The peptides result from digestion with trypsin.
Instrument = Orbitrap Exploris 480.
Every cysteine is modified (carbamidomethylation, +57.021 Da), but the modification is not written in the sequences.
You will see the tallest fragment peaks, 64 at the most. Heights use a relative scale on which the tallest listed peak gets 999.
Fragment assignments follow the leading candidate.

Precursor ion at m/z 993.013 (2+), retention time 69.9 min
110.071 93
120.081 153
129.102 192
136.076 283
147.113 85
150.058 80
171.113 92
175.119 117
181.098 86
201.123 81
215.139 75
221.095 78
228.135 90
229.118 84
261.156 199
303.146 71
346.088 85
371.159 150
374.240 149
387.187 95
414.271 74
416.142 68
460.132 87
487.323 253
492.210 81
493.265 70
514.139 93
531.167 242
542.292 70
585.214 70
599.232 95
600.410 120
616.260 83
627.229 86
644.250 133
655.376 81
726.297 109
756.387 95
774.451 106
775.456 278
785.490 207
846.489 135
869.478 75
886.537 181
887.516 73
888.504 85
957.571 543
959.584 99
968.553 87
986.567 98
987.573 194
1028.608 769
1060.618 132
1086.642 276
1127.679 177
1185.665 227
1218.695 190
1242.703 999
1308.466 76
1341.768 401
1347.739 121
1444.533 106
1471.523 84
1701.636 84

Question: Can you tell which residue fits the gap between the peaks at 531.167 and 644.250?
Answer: Taking the difference yields 113.083, in agreement with leucine or isoleucine (L/I), residue mass 113.084.

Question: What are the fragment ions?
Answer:
| m/z | ion |
|---|---|
| 147.113 | y1 |
| 261.156 | y2 |
| 374.240 | y3 |
| 487.323 | y4 |
| 600.410 | y5 |
| 785.490 | y7 |
| 886.537 | y8 |
| 957.571 | y9 |
| 1028.608 | y10 |
| 1127.679 | y11 |
| 1242.703 | y12 |
| 1341.768 | y13 |
| 416.142 | b4 |
| 531.167 | b5 |
| 644.250 | b6 |
| 129.102 | y1-H2O |
| 514.139 | b5-NH3 |
| 627.229 | b6-NH3 |
| 726.297 | b7-NH3 |
| 616.260 | a6 |
| 171.113 | internal-VA |
| 201.123 | internal-DL-CO |
| 228.135 | internal-LN |
| 229.118 | internal-DL |
| 346.088 | internal-DDD |
| 460.132 | internal-NDDD |

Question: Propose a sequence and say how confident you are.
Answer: ANDDDLVDVAATGQILLNK
Probability: 0.99

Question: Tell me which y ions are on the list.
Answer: y1, y2, y3, y4, y5, y7, y8, y9, y10, y11, y12 and y13.